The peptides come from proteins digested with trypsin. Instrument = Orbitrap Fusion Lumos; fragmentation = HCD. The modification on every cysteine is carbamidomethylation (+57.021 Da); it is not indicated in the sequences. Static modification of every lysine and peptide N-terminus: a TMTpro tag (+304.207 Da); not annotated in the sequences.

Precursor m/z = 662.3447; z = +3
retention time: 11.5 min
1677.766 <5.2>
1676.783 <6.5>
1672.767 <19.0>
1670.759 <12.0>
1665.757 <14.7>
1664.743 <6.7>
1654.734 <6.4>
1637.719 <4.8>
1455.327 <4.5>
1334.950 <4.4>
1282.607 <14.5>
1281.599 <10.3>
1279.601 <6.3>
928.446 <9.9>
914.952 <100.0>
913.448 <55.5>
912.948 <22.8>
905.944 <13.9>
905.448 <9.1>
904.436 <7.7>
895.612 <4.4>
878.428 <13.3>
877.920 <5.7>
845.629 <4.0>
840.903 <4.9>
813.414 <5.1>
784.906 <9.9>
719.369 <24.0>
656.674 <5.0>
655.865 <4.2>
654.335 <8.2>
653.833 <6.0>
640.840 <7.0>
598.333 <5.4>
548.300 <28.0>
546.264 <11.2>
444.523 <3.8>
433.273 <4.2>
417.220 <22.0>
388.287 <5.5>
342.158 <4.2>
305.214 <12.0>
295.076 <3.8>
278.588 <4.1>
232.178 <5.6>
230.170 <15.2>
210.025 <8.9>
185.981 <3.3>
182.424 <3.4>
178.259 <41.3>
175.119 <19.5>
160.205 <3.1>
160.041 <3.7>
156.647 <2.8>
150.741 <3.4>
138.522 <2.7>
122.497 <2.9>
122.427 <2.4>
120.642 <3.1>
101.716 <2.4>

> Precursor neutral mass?
1984.012 Da, i.e. (m/z − 1.00728) × 3.

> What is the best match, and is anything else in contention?
GADSGGEKEEGANR (confident)

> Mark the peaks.
* 175.119 = y_1
* 417.220 = y_4
* 546.264 = y_5
* 719.369 = y_11^2
* 433.273 = b_2
* 548.300 = b_3
* 655.865 = b_8^2
* 784.906 = b_10^2
* 813.414 = b_11^2
* 656.674 = prec-NH3^3
* 305.214 = cleaved tag

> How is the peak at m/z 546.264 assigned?
m/z 546.264 corresponds to y_5, i.e. the last 5 residues (EGANR), charge 1+.

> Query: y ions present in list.
y1, y4, y5 and y11.

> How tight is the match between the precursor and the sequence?
Calculated m/z: 662.3442; error: +0.8 ppm.

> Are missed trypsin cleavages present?
Yes, 1: after K8.